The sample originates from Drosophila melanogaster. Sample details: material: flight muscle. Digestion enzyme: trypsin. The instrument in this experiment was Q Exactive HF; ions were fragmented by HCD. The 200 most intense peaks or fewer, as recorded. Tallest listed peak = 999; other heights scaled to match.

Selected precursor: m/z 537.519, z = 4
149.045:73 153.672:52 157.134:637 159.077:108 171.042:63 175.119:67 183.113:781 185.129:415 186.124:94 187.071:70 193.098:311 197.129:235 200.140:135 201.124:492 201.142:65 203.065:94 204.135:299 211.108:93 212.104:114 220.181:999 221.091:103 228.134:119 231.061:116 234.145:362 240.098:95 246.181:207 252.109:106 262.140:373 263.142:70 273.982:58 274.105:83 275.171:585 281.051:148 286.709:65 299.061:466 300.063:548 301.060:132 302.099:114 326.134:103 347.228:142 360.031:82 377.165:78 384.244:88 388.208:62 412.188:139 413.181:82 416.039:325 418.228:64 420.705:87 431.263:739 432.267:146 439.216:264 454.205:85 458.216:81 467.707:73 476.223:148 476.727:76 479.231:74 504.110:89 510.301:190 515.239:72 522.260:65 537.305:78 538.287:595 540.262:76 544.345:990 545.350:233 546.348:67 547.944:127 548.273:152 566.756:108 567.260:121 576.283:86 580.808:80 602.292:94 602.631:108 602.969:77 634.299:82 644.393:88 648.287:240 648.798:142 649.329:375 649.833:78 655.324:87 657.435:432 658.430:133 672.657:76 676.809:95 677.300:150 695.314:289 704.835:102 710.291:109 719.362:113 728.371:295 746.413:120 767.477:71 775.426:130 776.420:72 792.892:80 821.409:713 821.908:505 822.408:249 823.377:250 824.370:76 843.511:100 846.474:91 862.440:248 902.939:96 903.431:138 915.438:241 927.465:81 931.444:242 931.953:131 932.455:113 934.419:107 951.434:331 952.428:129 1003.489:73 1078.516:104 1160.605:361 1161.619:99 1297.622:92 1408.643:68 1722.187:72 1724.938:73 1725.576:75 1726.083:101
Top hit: IATGYGESAHGGALSHQYISK - secure, 99%
Modified residues: none
Theoretical neutral mass: 2146.0443 Da
Bonds covered: 13 of 20
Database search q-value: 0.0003
Species: Drosophila melanogaster
Observed mass: 2146.047 Da
Residues the ladder does not order: I1-A2, S8-A9, G11-L14, H16-Q17, S20-K21
Peak labels:
234.145: y2
347.228: y3
510.301: y4
388.208: y6 2+
862.440: y7
1160.605: y11
580.808: y11 2+
649.329: y12 2+
728.371: y14 2+
792.892: y15 2+
821.409: y16 2+
547.944: y16 3+
902.939: y17 2+
602.292: y17 3+
931.444: y18 2+
185.129: b2
719.362: y14-H2O 2+
634.299: b14-H2O 2+
157.134: a2
252.109: HGG internal
274.105: GES internal
548.273: y16 3+ 13C
602.631: y17 3+ 13C
602.969: y17 3+ 13C2
649.833: y12 2+ 13C
821.908: y16 2+ 13C
822.408: y16 2+ 13C2
931.953: y18 2+ 13C
932.455: y18 2+ 13C2